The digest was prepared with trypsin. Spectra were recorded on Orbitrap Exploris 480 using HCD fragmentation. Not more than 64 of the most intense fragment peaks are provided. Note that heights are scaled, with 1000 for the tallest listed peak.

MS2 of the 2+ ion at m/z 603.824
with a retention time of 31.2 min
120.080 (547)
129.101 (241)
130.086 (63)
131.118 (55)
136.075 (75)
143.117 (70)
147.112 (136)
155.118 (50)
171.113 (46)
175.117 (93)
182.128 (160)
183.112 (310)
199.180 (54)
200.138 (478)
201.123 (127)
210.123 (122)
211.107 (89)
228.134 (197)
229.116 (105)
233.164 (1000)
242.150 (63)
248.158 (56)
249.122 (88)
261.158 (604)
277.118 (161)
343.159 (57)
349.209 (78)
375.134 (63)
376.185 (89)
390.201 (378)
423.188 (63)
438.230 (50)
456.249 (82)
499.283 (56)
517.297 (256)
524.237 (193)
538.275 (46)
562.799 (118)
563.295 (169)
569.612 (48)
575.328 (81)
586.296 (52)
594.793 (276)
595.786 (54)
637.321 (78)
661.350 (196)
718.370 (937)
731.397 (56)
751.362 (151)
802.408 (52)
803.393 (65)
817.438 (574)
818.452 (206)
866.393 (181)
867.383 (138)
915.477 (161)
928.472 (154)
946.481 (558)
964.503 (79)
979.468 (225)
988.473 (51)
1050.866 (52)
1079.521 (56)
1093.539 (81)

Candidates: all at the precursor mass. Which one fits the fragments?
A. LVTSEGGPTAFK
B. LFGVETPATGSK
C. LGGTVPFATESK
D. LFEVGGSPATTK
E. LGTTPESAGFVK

Option D. Totals of matched b and y ions: 2 for A, 5 for B, 5 for C, 11 for D and 3 for E.

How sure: very strong, 99%
Peak labels:
mz,ion
147.11,y1 +K
248.16,y2 +T
349.21,y3 +T
517.30,y5 +PA
661.35,y7 +GS
718.37,y8 +G
817.44,y9 +V
946.48,y10 +E
1093.54,y11 +F
261.16,b2 +LF
390.20,b3 +E
129.10,y1-H2O
130.09,y1-NH3
499.28,y5-H2O
928.47,y10-H2O
538.28,y11-H2O++
233.16,a2
201.12,int EV-CO
211.11,int EV-H2O
229.12,int EV
249.12,int FE-CO
277.12,int FE
343.16,int EVGG
376.19,int FEV
120.08,imm(F)